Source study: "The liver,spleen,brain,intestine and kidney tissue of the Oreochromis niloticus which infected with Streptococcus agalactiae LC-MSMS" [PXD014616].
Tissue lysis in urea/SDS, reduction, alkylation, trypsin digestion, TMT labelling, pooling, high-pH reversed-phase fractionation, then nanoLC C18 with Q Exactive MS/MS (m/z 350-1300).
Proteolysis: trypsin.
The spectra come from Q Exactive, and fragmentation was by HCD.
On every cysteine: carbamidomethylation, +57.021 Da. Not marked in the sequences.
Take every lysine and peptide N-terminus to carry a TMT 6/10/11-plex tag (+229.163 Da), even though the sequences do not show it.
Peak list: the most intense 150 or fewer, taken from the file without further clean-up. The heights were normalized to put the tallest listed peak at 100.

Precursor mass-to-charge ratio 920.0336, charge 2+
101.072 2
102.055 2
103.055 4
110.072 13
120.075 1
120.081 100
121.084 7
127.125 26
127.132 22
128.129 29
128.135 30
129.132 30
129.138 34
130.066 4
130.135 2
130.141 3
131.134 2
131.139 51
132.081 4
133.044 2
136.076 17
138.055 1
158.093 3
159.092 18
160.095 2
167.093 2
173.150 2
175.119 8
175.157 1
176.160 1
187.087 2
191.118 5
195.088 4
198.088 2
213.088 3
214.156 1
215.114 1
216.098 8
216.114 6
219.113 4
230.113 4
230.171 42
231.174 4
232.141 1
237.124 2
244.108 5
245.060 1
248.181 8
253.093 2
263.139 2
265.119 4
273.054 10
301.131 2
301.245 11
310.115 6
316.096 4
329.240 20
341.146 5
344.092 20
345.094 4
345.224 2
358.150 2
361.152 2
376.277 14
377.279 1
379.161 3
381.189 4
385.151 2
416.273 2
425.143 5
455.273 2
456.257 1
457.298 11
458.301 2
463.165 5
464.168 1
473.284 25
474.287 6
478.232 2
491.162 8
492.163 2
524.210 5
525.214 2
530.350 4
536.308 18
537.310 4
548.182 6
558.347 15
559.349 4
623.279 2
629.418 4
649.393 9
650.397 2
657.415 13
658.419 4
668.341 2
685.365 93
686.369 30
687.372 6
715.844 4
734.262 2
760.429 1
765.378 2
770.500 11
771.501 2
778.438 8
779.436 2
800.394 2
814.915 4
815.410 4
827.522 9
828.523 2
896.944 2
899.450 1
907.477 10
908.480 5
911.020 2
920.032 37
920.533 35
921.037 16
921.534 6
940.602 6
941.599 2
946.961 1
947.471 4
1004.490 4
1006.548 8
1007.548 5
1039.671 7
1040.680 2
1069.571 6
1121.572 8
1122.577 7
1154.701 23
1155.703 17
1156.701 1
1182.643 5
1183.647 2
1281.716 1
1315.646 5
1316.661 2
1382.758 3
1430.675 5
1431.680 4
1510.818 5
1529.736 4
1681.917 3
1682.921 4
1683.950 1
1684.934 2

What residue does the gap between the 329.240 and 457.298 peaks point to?
The observed gap, 128.058, agrees with the residue mass of glutamine (Q), 128.059.

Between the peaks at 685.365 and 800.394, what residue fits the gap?
The difference is 115.029, which corresponds to aspartate (D), residue mass 115.027.

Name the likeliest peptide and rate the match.
VQTVLGLVDPDQLGR (firm, 99%)

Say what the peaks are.
175.119 [y1 +R] | 232.141 [y2 +G] | 345.224 [y3 +L] | 473.284 [y4 +Q] | 685.365 [y6 +PD] | 800.394 [y7 +D] | 899.450 [y8 +V] | 1069.571 [y10 +GL] | 1182.643 [y11 +L] | 1281.716 [y12 +V] | 1382.758 [y13 +T] | 1510.818 [y14 +Q] | 329.240 [b1 +V] | 457.298 [b2 +Q] | 558.347 [b3 +T] | 657.415 [b4 +V] | 770.500 [b5 +L] | 827.522 [b6 +G] | 940.602 [b7 +L] | 1039.671 [b8 +V] | 1154.701 [b9 +D] | 158.093 [y1-NH3] | 215.114 [y2-NH3] | 455.273 [y4-H2O] | 456.257 [y4-NH3] | 668.341 [y6-NH3] | 301.245 [a1] | 530.350 [a3] | 629.418 [a4] | 911.020 [precursor-H2O++] | 920.032 [precursor++] | 341.146 [int(PDQ)] | 101.072 [imm Q] | 230.171 [cleaved tag] | 127.125 [reporter ion] | 127.132 [reporter ion] | 128.129 [reporter ion] | 128.135 [reporter ion] | 129.132 [reporter ion] | 129.138 [reporter ion] | 130.135 [reporter ion] | 130.141 [reporter ion] | 131.134 [reporter ion] | 131.139 [reporter ion] | 231.174 [cleaved tag iso1] | 458.301 [b2 iso1] | 474.287 [y4 iso1] | 559.349 [b3 iso1] | 658.419 [b4 iso1] | 686.369 [y6 iso1] | 687.372 [y6 iso2] | 771.501 [b5 iso1] | 828.523 [b6 iso1] | 920.533 [precursor++ iso1] | 921.037 [precursor++ iso2] | 921.534 [precursor++ iso3] | 941.599 [b7 iso1] | 1040.680 [b8 iso1] | 1155.703 [b9 iso1] | 1156.701 [b9 iso2] | 1183.647 [y11 iso1]

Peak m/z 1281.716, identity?
The ion at m/z 1281.716 is y12, corresponding to the last 12 residues (VLGLVDPDQLGR), charge 1+.

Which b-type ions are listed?
b1, b2, b3, b4, b5, b6, b7, b8 and b9.

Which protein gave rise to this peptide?
N-acetyltaurine hydrolase (PTER, I3JSA4), residues 39 to 53.